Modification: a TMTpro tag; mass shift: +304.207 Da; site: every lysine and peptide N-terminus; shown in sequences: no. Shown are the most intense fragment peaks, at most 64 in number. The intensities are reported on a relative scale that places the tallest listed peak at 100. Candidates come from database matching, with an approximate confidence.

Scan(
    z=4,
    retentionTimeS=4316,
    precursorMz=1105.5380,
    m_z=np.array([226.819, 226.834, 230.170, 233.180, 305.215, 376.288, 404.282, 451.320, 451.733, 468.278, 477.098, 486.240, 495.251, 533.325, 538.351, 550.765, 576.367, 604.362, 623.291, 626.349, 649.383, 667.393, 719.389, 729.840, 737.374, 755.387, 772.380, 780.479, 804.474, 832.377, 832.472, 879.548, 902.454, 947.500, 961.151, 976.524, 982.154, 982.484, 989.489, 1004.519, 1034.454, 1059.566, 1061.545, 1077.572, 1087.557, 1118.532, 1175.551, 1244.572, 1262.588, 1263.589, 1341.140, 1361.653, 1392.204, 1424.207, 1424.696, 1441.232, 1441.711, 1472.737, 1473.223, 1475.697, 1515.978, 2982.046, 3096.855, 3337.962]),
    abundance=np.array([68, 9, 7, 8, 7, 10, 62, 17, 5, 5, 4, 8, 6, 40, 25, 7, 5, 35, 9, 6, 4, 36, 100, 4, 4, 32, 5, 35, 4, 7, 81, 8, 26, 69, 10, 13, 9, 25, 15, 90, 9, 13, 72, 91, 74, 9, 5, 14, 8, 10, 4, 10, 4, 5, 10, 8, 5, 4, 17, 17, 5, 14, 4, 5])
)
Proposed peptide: YGTEFSEGSVNPPASVKDDEGNEMEM[Oxidation]DVIESK - about even; else YGTEFSEGSVNPPASVKDDEGNEM[Oxidation]EMDVIESK - about even
The peaks do not settle the modification site.
From protein: Uncharacterized protein (Bd2403, Q6MKI7)
Location: 125-156
Organism: Bdellovibrio bacteriovorus
Neutral mass: 4418.123 Da
Matched peaks for the first candidate:
m/z 451.320: y1
m/z 538.351: y2
m/z 667.393: y3
m/z 780.479: y4
m/z 879.548: y5
m/z 1424.207: y20 2+
m/z 1472.737: y21 2+
m/z 982.154: y21 3+
m/z 468.278: b1
m/z 626.349: b3
m/z 755.387: b4
m/z 902.454: b5
m/z 989.489: b6
m/z 1118.532: b7
m/z 1175.551: b8
m/z 1262.588: b9
m/z 1361.653: b10
m/z 1475.697: b11
m/z 649.383: y3-H2O
m/z 1392.204: y20-CH4SO 2+
m/z 737.374: b4-H2O
m/z 1244.572: b9-H2O
m/z 305.215: cleaved tag
m/z 982.484: y21 3+ iso1
m/z 1263.589: b9 iso1

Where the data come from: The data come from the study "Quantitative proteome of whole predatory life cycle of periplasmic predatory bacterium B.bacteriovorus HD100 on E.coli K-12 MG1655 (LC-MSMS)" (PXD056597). The sample was prepared from Bdellovibrio bacteriovorus HD100. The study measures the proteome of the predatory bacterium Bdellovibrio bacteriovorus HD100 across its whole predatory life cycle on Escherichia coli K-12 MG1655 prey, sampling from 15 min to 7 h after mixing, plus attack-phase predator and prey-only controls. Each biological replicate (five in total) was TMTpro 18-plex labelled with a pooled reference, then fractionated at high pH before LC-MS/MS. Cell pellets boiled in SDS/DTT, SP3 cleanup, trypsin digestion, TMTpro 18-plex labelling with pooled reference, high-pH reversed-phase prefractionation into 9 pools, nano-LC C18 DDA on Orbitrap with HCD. The sample: strain: HD100 and K-12 MG1655; material: cell pellet; genotype: wild type; medium: Ca/HEPES buffer. The sample was digested using trypsin. The peptides were measured on Orbitrap Fusion Lumos.